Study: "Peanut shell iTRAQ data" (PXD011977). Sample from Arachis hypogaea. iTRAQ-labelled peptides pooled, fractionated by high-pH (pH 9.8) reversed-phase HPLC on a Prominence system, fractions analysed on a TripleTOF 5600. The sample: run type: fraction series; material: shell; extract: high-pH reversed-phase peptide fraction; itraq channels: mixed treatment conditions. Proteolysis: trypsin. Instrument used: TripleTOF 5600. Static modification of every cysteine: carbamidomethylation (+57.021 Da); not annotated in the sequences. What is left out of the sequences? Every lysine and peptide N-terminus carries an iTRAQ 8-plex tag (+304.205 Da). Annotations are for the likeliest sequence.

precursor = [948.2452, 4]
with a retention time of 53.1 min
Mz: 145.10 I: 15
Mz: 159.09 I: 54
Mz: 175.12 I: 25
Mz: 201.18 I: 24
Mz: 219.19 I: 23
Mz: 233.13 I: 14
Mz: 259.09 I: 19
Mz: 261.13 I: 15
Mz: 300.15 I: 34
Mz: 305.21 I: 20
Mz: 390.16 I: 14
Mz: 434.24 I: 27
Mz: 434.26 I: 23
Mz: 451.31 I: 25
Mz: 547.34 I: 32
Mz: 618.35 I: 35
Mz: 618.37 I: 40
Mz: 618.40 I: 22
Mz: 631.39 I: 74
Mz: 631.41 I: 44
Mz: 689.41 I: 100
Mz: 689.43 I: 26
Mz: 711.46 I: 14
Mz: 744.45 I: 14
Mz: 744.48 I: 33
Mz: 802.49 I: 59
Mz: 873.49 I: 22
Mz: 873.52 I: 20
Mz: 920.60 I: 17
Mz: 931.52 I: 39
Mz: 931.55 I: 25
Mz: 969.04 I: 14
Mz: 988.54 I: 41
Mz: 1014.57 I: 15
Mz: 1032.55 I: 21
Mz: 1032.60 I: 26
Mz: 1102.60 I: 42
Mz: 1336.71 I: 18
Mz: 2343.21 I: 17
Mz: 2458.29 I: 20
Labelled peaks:
- y(1), 175.12
- y(5), 631.39
- y(6), 744.48
- y(7), 873.52
- y(8), 988.54
- y(9), 1102.60
- y(11), 1336.71
- y(17), 2343.21
- y(18), 2458.29
- b(1), 434.26
- b(2), 547.34
- b(3), 618.37
- b(4), 689.41
- b(5), 802.49
- b(6), 931.55
- b(7), 1032.60
- b(12)++, 969.04
- b(7)-H2O, 1014.57
- PYE internal, 390.16
- imm. W, 159.09
- cleaved tag, 305.21
What it could be: {"ELAALETWNN(deam)GKPYEQSFNDELPLFVR": 0.70, "ELAALETWNNGKPYEQSFNDELPLFVR selected as M+1": 0.15, "ELAALETWN(deam)NGKPYEQSFNDELPLFVR": 0.10}
Source protein: aldehyde dehydrogenase (NAD(+)) (Ahy_B01g054897, A0A445AUI1); Protein positions: 140-166